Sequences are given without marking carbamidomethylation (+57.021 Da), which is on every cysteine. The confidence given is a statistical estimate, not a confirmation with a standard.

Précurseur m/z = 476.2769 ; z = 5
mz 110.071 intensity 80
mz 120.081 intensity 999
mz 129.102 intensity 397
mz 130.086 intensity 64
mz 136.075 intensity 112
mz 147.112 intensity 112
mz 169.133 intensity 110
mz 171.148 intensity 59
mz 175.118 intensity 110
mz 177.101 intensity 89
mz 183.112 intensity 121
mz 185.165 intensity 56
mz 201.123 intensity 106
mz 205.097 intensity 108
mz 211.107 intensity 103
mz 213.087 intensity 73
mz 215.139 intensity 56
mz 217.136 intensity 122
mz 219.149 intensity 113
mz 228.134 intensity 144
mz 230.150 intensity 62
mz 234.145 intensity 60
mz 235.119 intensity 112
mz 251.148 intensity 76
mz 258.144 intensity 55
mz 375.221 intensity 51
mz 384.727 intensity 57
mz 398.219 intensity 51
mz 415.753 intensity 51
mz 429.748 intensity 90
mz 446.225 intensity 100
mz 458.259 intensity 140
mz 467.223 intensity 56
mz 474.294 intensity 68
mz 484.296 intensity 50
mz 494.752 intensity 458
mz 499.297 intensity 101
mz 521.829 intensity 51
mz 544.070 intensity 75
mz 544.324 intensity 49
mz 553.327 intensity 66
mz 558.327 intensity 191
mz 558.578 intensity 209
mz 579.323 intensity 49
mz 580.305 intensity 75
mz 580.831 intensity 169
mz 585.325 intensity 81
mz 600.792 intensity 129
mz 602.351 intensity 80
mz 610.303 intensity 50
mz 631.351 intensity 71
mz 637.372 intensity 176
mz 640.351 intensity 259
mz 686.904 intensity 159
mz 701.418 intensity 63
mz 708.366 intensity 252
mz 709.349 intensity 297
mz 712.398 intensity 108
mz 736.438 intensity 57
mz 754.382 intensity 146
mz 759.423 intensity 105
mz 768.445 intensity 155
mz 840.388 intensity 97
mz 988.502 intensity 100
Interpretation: FGAFARGAKVVLYTKKSGAHLR
ID confidence: confident, 99%
Elemental formula: C110H177N33O26; Calculated monoisotopic mass: 2376.3543 Da; Precursor mass error: -2.6 ppm; Matched intensity: 34%; Cleavages seen: 11 of 21; Order taken from the database: F1-G2, F4-K9, T14-K15, G18-L21
Matched peaks: 175.118 y1; 553.327 y5; 640.351 y6; 768.445 y7; 384.727 y7 2+; 499.297 y9 2+; 580.831 y10 2+; 637.372 y11 2+; 686.904 y12 2+; 736.438 y13 2+; 701.418 y19 3+; 205.097 b2; 177.101 a2; 110.071 H immonium; 120.081 F immonium; 136.075 Y immonium

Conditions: Sample organism: Homo sapiens. enzyme=trypsin. How were the ions fragmented? By HCD.